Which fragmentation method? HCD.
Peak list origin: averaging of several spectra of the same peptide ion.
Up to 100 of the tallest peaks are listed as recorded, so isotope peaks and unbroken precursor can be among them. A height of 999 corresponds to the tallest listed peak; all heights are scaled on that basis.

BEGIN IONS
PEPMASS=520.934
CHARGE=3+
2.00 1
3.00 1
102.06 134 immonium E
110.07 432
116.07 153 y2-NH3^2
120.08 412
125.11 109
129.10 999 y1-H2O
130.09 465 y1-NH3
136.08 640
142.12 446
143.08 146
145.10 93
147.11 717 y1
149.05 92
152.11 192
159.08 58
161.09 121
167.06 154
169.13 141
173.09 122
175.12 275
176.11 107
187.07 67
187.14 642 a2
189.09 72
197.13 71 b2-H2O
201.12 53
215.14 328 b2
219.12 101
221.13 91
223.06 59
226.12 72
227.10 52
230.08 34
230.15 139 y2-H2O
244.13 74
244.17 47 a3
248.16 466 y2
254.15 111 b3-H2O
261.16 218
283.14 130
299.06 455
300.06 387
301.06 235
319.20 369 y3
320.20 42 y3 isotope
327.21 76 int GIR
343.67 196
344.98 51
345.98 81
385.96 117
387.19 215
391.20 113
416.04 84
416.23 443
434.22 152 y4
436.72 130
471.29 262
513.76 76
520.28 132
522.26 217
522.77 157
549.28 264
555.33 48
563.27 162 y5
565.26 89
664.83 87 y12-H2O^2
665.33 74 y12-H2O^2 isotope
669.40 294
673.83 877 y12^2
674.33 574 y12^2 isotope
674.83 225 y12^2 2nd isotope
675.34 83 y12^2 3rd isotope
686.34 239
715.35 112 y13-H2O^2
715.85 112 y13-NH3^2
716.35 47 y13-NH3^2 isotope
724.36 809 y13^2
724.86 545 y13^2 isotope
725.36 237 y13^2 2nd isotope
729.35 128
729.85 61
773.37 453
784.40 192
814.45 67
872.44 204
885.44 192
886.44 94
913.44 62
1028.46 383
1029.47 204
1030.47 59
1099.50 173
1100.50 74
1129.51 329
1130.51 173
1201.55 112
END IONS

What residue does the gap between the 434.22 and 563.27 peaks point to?
They sit 129.05 apart, and that matches glutamate (E) (residue mass 129.04).

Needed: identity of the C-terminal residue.
Lysine (K)

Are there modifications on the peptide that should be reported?
None.

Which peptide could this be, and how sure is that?
LTGIRVENDEDATK
Posterior probability: 99%

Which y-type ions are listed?
y1, y2, y3, y4, y5, y12 and y13.

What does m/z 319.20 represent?
m/z 319.20: y3, the last 3 residues (ATK), charge 1+.

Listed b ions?
b2.